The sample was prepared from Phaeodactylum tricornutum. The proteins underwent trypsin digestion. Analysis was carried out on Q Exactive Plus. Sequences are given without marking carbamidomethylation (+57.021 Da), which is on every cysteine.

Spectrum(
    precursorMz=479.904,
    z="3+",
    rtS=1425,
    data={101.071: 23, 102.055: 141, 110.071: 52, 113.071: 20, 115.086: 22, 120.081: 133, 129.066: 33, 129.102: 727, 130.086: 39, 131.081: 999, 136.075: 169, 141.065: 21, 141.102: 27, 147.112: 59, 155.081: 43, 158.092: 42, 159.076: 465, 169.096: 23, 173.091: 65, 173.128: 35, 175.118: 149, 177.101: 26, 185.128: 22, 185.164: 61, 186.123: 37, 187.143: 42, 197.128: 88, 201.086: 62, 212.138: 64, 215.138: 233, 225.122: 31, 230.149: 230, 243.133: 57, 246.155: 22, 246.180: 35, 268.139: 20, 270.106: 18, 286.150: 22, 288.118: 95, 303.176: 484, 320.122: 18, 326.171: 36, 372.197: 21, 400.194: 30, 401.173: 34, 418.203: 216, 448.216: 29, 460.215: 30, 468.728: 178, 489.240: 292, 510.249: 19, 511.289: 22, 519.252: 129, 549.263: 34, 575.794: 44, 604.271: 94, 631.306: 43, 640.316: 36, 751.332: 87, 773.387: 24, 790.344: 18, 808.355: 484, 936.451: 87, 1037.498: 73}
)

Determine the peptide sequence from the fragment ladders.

The precursor has m/z 479.904 and charge 3+, which gives a neutral mass of 1436.690 Da.

y series, C-terminal residue first, counted from water plus a proton (19.018):
y1 175.118: +156.100 = R
y2 246.155: +71.037 = A
y3 303.176: +57.021 = G
y4 418.203: +115.027 = perhaps D
y5 489.240: +71.037 = A
y6 604.271: +115.031 = D
y7 751.332: +147.061 = F
y8 808.355: +57.023 = G
y9 936.451: +128.096 = K
y10 1037.498: +101.047 = T
Remainder from the last y ion to MH+: 400.20 = an unread stretch

Take a proton (1.007) as the start and read the b series from the N-terminus:
b2 159.076: +158.069 = maybe A + S, or G + T; order not shown
b3 288.118: +129.042 = E

Given the precursor mass, the b ion at 288.118 and the y ion at 1037.498 break bonds that are 113.09 apart: L/I

From these steps alone: <gap 158.069>ELTKGFDA<gap 115.027>GAR. I and L are not distinguished.

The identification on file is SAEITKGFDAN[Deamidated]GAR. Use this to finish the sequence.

The gap of 158.069 is SA, calculated 158.069.
The gap of 115.027 is N[Deamidated], calculated 115.027.
Its calculated mass is 1436.690 Da, and the precursor gives 1436.690.

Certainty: 99%
Annotation:
101.071 internal GA-CO
102.055 imm. E
120.081 imm. F
129.066 internal GA
131.081 a2
141.065 b2-H2O
158.092 y1-NH3
159.076 b2
173.091 internal AE-CO
175.118 y1
186.123 internal KG
187.143 internal IT-CO
197.128 internal IT-H2O
201.086 internal AE
212.138 internal TK-H2O
215.138 internal IT
225.122 internal EI-H2O
230.149 internal TK
243.133 internal EI
246.155 y2
270.106 b3-H2O
286.150 y3-NH3
288.118 b3
303.176 y3
320.122 internal GFD
400.194 y4-H2O
401.173 y4-NH3
418.203 y4
448.216 internal KGFD
460.215 y9-NH3 2+
468.728 y9 2+
489.240 y5
510.249 y10-H2O 2+
519.252 y10 2+
575.794 y11 2+
604.271 y6
631.306 y12-H2O 2+
640.316 y12 2+
751.332 y7
790.344 y8-H2O
808.355 y8
936.451 y9
1037.498 y10